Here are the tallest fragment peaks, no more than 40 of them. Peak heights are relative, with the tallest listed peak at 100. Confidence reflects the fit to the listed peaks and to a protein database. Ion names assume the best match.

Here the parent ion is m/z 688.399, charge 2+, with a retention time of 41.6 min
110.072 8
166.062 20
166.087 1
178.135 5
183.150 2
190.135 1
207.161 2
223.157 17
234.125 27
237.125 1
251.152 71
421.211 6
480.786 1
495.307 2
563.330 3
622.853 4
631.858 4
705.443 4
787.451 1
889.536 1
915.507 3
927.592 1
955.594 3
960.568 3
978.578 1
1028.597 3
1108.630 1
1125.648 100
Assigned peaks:
166.09 y1 +F
237.13 y2 +A
421.21 y4 +PS
787.45 y7 +RPI
915.51 y8 +Q
1028.60 y9 +I
1125.65 y10 +P
563.33 y10^2
631.86 y11^2 +H
251.15 b2 +LH
955.59 b8
1108.63 y10-NH3
622.85 y11-H2O^2
223.16 a2
927.59 a8
495.31 PIQR internal
705.44 PIQRPI internal
110.07 imm(H)
Putative peptide: LHPIQRPIPSAF
P(correct): 0.99
Mods: none
Formula: C65H102N18O15
Calculated mass: 1374.7772 Da
Explained intensity: 79%
Taxon: Homo sapiens
Neutral mass: 1374.783 Da

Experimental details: The specimen is from Homo sapiens. The data were collected using HCD fragmentation.